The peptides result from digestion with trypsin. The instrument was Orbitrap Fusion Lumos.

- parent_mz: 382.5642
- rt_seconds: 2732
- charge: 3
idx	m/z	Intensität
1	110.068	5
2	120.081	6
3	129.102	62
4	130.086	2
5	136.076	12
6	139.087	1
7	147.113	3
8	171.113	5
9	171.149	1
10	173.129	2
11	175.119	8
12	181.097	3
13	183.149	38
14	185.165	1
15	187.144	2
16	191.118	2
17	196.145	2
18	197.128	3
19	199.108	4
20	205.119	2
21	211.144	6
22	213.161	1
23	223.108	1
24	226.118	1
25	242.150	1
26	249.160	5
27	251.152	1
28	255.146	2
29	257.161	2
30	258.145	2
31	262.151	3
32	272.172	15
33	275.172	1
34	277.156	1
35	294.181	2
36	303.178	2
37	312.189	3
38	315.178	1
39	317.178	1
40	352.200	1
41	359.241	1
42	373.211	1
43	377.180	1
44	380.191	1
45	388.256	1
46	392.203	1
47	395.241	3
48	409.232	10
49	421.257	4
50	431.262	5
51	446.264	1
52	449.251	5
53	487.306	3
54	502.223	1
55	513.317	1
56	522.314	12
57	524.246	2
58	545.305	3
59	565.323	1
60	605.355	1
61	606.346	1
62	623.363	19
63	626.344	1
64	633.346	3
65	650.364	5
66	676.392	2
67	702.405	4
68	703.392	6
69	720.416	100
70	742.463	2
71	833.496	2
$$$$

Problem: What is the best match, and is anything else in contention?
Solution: SKPIPTLHPR [0.99]

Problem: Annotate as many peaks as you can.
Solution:
720.416  y6
183.149  PI-CO internal
623.363  y5
272.172  y2
522.314  y4
409.232  y3
175.119  y1
703.392  y6-NH3
211.144  PI internal
449.251  PTLH internal
199.108  b2-NH3
702.405  y6-H2O
312.189  y5^2
303.178  y5-H2O^2
255.146  y2-NH3
205.119  y3^2
833.496  y7
251.152  LH internal
352.200  y6-NH3^2
605.355  y5-H2O
606.346  y5-NH3
392.203  y3-NH3

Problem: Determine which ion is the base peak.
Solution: The peak at m/z 720.416 is the ion y6, which here means the last 6 residues (PTLHPR), charge 1+.